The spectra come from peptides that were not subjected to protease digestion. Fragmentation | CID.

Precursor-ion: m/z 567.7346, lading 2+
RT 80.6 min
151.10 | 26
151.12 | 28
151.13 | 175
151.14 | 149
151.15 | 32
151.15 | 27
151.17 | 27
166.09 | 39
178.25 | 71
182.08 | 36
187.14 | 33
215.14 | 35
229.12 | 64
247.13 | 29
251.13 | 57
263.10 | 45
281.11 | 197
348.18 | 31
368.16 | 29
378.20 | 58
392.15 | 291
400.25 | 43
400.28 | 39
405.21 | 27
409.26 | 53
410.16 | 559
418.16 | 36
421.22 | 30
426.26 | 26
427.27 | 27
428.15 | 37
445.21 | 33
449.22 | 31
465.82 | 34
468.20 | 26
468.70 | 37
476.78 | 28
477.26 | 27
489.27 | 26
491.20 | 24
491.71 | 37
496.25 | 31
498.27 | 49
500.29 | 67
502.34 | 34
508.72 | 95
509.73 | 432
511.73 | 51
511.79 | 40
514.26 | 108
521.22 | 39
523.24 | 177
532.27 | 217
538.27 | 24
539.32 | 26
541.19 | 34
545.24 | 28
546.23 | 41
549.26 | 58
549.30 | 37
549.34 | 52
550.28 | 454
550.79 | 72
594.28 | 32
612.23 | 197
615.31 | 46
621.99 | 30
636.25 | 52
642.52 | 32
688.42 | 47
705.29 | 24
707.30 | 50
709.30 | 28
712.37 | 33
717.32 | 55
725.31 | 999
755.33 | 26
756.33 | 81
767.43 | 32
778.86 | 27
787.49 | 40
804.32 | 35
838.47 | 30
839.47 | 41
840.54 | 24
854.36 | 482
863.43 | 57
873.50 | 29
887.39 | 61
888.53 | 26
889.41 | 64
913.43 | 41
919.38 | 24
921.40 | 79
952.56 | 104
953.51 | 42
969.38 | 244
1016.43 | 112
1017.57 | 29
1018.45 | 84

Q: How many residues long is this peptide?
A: It contains 9 residues.

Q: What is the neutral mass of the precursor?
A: 1133.455 Da; that is (m/z − 1.00728) times 2.

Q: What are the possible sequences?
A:
- YFDDALEDF [very high]

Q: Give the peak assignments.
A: y1 (166.09), y2-H2O (263.10), y2 (281.11), y3-H2O (392.15), y3 (410.16), y4 (523.24), b4 (541.19), y5 (594.28), b5 (612.23), b6-H2O (707.30), y6 (709.30), b6 (725.31), b7 (854.36), b8 (969.38)

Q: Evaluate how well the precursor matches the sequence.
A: Theory gives m/z 567.7349; the error is then -0.6 ppm.